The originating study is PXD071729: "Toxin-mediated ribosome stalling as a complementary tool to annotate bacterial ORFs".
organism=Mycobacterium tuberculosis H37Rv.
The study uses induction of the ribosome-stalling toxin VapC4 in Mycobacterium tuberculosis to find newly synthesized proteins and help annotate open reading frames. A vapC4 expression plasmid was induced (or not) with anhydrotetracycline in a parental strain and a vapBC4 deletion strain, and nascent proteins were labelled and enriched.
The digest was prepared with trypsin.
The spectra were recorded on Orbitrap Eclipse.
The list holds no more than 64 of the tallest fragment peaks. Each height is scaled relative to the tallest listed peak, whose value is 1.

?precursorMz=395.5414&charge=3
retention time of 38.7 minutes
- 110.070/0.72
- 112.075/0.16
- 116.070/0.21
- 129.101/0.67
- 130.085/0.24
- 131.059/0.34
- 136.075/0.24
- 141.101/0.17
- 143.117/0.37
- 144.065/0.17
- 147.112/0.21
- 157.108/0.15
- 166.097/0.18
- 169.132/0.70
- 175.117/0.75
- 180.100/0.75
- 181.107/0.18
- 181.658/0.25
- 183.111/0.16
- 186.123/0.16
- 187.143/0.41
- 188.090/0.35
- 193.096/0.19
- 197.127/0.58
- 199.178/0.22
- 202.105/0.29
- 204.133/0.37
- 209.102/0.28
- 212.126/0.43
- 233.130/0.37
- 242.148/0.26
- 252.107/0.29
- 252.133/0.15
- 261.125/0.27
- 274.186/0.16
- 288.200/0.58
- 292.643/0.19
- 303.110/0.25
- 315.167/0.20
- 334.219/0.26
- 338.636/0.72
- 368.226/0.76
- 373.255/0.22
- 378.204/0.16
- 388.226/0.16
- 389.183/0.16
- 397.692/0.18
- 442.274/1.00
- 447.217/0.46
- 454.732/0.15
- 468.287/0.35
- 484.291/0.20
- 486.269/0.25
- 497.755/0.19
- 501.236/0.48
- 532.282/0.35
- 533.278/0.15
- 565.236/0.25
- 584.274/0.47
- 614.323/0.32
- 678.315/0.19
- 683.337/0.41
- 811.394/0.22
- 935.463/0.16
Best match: LM[Oxidation]LQVHNEGK
How sure: very strong, 99%
Modified residues: oxidation on M2
Precursor mass error: +0.4 ppm
Bond coverage: 7 of 9
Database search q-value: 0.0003
Protein: ATP-dependent Clp protease adapter protein ClpS (clpS, P9WPC1)
Position in protein: 61-70
Protein's organism: Mycobacterium tuberculosis
Observed mass: 1183.602 Da
Fragment matches:
* 147.112 = y1 +K
* 204.133 = y2 +G
* 447.217 = y4 +NE
* 584.274 = y5 +H
* 292.643 = y5^2
* 683.337 = y6 +V
* 811.394 = y7 +Q
* 261.125 = b2 +LM[Oxidation]
* 129.101 = y1-H2O
* 130.085 = y1-NH3
* 186.123 = y2-H2O
* 315.167 = y3-H2O
* 397.692 = y7-NH3^2
* 197.127 = b2-CH4SO
* 233.130 = a2
* 389.183 = int M[Oxidation]LQ
* 110.070 = immonium H